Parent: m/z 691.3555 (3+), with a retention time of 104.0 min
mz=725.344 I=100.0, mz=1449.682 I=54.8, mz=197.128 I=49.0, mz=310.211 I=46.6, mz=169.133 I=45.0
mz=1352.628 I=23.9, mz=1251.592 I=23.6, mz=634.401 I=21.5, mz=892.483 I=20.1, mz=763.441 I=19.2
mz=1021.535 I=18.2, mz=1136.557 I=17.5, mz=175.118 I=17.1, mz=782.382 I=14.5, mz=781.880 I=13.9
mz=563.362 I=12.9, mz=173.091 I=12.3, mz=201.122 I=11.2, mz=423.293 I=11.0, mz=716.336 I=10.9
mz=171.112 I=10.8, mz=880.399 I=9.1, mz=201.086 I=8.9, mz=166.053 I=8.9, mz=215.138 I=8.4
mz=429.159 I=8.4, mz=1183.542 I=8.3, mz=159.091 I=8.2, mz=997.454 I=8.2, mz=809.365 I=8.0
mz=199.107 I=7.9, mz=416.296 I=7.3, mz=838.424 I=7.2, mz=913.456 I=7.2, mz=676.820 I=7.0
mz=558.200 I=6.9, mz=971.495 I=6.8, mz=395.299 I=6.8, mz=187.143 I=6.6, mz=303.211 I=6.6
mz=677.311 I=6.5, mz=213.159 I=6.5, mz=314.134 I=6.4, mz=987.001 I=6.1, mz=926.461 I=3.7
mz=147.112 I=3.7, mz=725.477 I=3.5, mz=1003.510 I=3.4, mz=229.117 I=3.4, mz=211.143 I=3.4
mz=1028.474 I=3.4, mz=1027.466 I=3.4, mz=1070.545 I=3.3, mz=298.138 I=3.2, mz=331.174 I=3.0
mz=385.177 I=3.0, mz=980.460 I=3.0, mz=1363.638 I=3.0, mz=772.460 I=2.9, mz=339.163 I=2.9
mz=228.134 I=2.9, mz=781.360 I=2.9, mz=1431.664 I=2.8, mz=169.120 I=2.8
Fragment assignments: 175.118 y1, 303.211 y2, 416.296 y3, 563.362 y4, 634.401 y5, 763.441 y6, 892.483 y7, 1021.535 y8, 1136.557 y9, 1251.592 y10, 1352.628 y11, 676.820 y11++, 1449.682 y12, 725.344 y12++, 781.880 y13++, 838.424 y14++, 201.086 b2, 298.138 b3, 1003.510 y8-H2O, 1431.664 y12-H2O, 716.336 y12-H2O++, 173.091 a2, 169.133 internal-PV-CO, 171.112 internal-PT-CO, 197.128 internal-PV, 199.107 internal-PT, 211.143 internal-LP, 213.159 internal-VL, 310.211 internal-PVL, 314.134 internal-PTD, 423.293 internal-PVLL, 429.159 internal-PTDD, 558.200 internal-PTDDE, 782.382 y13++ 13C
Match: AEPVLLPTDDEEEAFLKR
Estimated confidence: near certain, 99%
Not ruled out: -
Modifications: none
Calculated monoisotopic mass: 2071.0474 Da
Explained intensity: 80%
Cleavages seen: 16 of 17
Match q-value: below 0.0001
Protein: protein-serine/threonine phosphatase (MEDL_69111, A0A8S3VR28)
Residues: 256-273
Species: Mytilus edulis
Stretches of unproven order: A1-E2

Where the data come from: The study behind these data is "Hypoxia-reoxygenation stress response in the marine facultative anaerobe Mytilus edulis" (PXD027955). Material from Mytilus edulis was analysed. The sample: material: digestive gland mitochondria; extract: phosphoprotein enrichment; treatment: hypoxia-reoxygenation (10 min anoxia, 15 min reoxygenation). Proteolysis was carried out with trypsin. The mass spectrometer was Q Exactive.